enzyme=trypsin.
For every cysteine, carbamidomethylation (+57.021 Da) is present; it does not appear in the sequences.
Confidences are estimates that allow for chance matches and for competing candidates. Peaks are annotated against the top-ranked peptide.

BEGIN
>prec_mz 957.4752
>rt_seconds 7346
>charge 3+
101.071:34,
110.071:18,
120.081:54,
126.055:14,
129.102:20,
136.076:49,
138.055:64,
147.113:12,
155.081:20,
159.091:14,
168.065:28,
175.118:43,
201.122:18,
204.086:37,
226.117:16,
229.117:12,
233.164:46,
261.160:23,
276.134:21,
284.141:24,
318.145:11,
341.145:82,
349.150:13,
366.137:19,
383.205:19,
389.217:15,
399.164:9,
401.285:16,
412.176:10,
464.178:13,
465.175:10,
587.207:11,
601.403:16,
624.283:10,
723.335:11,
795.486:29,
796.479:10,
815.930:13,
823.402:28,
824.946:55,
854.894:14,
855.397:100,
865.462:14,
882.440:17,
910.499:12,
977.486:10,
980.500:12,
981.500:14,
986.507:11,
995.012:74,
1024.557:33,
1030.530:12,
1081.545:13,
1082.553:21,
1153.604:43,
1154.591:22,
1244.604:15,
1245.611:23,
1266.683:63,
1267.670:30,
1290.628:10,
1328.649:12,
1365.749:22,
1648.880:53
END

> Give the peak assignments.
101.071	imm Q
110.071	imm H
120.081	imm F
136.076	imm Y
159.091	imm W
175.118	y1
201.122	internal TV
226.117	internal PQ
233.164	a2
261.160	b2
276.134	internal FQ
284.141	internal PW
341.145	internal PQD
349.150	internal QGY
383.205	internal PWV
389.217	b3
399.164	internal DPW
401.285	y3
464.178	internal QGYD
601.403	y5
795.486	y7
815.930	y14-H2O 2+
824.946	y14 2+
910.499	y8
986.507	y17-NH3 2+
995.012	y17 2+
1024.557	y9
1030.530	y18 2+
1153.604	y10
1266.683	y11
1365.749	y12
1648.880	y14

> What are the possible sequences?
{"IFQGYDSAPQDPWVLENDGHTVLLR": 0.99}

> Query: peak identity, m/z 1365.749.
The annotation at m/z 1365.749 is y12, which stands for the last 12 residues (VLENDGHTVLLR), charge 1+.

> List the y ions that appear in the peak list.
y1, y3, y5, y7, y8, y9, y10, y11, y12, y14, y17 and y18.